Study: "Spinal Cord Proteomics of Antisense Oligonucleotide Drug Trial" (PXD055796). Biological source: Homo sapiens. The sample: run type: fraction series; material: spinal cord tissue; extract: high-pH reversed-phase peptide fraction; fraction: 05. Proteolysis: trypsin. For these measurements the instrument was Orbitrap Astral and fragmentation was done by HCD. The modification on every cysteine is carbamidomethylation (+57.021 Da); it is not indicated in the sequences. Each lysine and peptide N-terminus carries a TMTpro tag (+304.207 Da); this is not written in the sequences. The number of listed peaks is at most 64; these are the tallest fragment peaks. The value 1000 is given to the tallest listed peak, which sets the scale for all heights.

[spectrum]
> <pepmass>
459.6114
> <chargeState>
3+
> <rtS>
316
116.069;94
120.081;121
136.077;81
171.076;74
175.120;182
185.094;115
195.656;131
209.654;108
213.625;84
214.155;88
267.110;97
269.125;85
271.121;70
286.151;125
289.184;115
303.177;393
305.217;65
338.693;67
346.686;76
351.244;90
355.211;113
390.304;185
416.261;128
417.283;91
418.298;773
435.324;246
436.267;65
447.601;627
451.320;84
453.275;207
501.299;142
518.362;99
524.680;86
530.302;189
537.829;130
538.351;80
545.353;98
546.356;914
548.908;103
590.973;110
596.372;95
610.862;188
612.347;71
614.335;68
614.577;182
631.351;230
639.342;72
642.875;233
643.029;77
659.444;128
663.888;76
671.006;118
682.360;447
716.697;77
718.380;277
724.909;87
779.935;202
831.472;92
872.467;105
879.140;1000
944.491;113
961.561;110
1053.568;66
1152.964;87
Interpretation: LQISTNLQR [confident]
Mods: only the fixed ones
Chemical formula: C53[13C]7H106N16[15N]2O18
Monoisotopic mass: 1375.8108 Da
Error: +1.1 ppm
Matched intensity: 35%
Bond coverage: 8 of 8
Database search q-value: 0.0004
Taxon: Homo sapiens
Measured neutral mass: 1375.812 Da
Residues the ladder does not order: none
Interpreted peaks:
y1: 175.120
y2: 303.177
y3: 416.261
y4: 530.302
y5: 631.351
y6: 718.380
y7: 831.472
b1: 418.298
b2: 546.356
b3: 659.444
b6: 961.561
y2-NH3: 286.151
a1: 390.304
a2: 518.362